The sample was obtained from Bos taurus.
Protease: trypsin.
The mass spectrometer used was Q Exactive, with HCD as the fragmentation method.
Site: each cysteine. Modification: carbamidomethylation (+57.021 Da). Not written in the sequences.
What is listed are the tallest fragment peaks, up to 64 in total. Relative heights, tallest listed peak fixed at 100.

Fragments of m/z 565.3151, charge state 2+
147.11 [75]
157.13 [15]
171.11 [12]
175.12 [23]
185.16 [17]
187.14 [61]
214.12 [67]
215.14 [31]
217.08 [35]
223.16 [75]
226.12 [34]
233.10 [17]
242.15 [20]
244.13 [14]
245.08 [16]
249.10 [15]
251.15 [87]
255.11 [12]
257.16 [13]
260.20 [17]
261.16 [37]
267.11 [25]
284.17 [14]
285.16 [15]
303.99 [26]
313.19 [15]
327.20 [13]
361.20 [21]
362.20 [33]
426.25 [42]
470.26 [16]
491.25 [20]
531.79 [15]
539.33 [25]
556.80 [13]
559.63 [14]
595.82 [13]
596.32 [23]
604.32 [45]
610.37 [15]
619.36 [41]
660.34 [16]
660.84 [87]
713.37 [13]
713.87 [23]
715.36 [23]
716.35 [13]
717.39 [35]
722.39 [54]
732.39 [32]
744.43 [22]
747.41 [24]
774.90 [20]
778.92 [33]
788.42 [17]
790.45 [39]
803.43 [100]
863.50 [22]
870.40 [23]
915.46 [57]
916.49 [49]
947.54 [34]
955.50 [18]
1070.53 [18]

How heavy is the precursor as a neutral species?
1128.616 Da, the result of (m/z minus 1.00728) times 2.

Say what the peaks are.
y(1)+ (147.11), b(3)+ (214.12), y(2)-H2O+ (257.16), LAQ internal (313.19), b(4)+ (327.20), y(3)+ (362.20), y(4)+ (491.25), p-NH3++ (556.80), y(6)-NH3+ (715.36), y(6)+ (732.39), y(7)+ (803.43)

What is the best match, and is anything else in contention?
GGVLAQIESQK [99%]

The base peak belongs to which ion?
The peak at m/z 803.43 belongs to y(7)+, i.e. the last 7 residues (AQIESQK), charge 1+.